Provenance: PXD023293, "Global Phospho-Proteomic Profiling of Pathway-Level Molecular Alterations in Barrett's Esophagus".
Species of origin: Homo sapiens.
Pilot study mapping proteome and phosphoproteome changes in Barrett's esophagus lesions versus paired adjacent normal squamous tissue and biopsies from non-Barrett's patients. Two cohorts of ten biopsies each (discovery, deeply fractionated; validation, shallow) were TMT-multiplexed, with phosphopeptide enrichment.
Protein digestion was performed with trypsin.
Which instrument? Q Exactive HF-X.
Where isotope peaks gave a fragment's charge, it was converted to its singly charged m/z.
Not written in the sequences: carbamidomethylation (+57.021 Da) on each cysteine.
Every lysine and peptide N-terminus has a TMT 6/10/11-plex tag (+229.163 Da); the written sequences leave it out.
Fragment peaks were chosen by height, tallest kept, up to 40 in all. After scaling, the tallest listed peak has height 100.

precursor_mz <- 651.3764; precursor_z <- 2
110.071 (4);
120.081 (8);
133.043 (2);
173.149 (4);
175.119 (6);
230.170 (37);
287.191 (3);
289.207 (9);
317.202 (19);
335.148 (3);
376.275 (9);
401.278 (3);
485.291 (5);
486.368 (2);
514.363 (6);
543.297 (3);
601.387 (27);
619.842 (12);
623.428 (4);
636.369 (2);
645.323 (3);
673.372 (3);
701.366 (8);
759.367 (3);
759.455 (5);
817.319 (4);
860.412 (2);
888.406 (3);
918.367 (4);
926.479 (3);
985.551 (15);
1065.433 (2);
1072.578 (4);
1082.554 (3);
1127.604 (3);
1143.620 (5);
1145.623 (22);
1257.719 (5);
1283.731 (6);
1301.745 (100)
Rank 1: SPEGTPQK, 90%
Molecular formula: C51[13C]8H98N12[15N]2O18
Calculated mass: 1300.7393 Da
Precursor error: -0.8 ppm
Share of listed intensity explained: 64%
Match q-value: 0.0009
Protein's organism: Homo sapiens
Measured neutral mass: 1300.738 Da
Residues whose order the peaks leave open: P2-E3, G4-T5, P6-Q7
Assignments:
y1 376.28
y3 601.39
y5 759.46
y7 985.55
b1 317.20
b3 543.30
b5 701.37
b7 926.48
a1 289.21
a5 673.37
p 1301.75
whole tag 230.17